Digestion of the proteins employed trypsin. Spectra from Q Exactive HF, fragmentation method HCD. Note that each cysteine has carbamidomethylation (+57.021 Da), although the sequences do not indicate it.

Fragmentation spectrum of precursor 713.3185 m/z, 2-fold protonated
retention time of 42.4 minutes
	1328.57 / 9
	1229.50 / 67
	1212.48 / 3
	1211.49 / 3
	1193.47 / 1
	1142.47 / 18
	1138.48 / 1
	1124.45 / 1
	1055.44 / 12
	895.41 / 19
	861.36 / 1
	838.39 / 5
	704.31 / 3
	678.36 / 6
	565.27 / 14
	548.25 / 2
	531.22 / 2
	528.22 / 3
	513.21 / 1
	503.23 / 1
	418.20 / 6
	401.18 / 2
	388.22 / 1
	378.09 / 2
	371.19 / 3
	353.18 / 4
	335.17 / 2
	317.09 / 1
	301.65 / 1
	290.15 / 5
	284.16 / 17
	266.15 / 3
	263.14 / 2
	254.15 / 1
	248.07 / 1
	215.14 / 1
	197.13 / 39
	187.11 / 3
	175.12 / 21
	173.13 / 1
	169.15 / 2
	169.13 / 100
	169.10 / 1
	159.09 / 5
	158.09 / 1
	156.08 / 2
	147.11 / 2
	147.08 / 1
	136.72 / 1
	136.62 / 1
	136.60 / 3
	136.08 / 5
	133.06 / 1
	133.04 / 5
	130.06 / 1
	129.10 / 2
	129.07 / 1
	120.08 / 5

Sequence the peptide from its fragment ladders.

A neutral mass of 1424.622 Da follows from the precursor at m/z 713.3185 with charge 2+.

The y series goes from the C-terminus, and its starting value is water plus a proton (19.018):
y1 175.12: +156.10 = R
y2 290.15: +115.03 = D
y3 418.20: +128.05 = Q
y4 565.27: +147.07 = F
y5 678.36: +113.09 = L/I
y6 838.39: +160.03 = C(+57.02)
y7 895.41: +57.02 = G
y8 1055.44: +160.03 = C(+57.02)
y9 1142.47: +87.03 = S
y10 1229.50: +87.03 = S
y11 1328.57: +99.07 = V
Beyond the last y ion, up to the whole peptide (MH+): 97.06 = P

b ions in order from the N-terminus, measured from a proton (1.007):
b2 197.13: +196.12 = a gap, perhaps P + V
b3 284.16: +87.03 = S
b4 371.19: +87.03 = S
b5 531.22: +160.03 = C(+57.02)
b? 861.36: +330.14 = residues not identified by this step

The peptide that matches is PVSSCGCIFQDR, with a calculated mass of 1424.618 Da. The masses do not tell L from I, so that choice is not read from the ladders.

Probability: 0.99
Fragment ions:
175.12,y1
290.15,y2
418.20,y3
565.27,y4
678.36,y5
838.39,y6
895.41,y7
1055.44,y8
528.22,y8 2+
1142.47,y9
1229.50,y10
1328.57,y11
197.13,b2
284.16,b3
371.19,b4
531.22,b5
861.36,b8
158.09,y1-NH3
401.18,y3-NH3
548.25,y4-NH3
1124.45,y9-H2O
1211.49,y10-H2O
1212.48,y10-NH3
266.15,b3-H2O
353.18,b4-H2O
513.21,b5-H2O
169.13,a2
503.23,a5
704.31,prec-H2O 2+
169.10,internal VS-H2O
187.11,internal VS
248.07,internal SC
378.09,internal CGC
120.08,immonium F
133.04,immonium C(cam)